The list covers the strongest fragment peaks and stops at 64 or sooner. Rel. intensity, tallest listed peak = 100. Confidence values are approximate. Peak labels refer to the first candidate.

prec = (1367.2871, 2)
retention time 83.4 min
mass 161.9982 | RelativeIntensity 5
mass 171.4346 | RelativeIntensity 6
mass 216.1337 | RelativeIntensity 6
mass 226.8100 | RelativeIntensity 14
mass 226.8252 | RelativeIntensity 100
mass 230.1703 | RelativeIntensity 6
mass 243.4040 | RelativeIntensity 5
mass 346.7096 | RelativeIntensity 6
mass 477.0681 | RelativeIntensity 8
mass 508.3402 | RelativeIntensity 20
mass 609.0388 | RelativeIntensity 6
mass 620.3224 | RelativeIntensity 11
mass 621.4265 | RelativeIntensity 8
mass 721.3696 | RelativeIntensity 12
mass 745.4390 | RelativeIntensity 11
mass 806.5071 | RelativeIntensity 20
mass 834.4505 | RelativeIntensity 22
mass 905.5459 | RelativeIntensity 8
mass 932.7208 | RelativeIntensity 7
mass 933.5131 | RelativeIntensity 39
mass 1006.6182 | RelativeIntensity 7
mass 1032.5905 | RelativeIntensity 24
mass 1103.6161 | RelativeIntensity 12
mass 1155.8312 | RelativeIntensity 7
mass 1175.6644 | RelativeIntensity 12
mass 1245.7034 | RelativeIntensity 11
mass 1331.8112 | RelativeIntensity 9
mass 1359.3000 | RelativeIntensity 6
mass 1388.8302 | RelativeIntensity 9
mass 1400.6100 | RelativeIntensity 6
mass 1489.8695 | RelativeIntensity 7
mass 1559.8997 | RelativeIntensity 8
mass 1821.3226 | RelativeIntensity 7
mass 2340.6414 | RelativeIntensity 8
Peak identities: 508.3402 [y2 +GK[TMTpro]], 621.4265 [y3 +I], 806.5071 [y5 +GQ], 1006.6182 [y7 +TV], 1559.8997 [y14], 620.3224 [b3 +[TMTpro]-EGE], 721.3696 [b4 +T], 834.4505 [b5 +L], 933.5131 [b6 +V], 1032.5905 [b7 +V], 1103.6161 [b8 +A], 1245.7034 [b10 +AA]
Top hit: [TMTpro]-EGETLVVAAATGPVGATVGQIGK[TMTpro], 0.99
Calculated mass: 2732.5569 Da
Share of listed intensity explained: 43%
Bond coverage: 12 of 22
Stretches of unproven order: E1-E3, T11-A16, T17-V18, G19-Q20, G22-K23

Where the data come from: Enzyme used for proteolysis: trypsin. The experiment used Orbitrap Fusion Lumos as its mass spectrometer.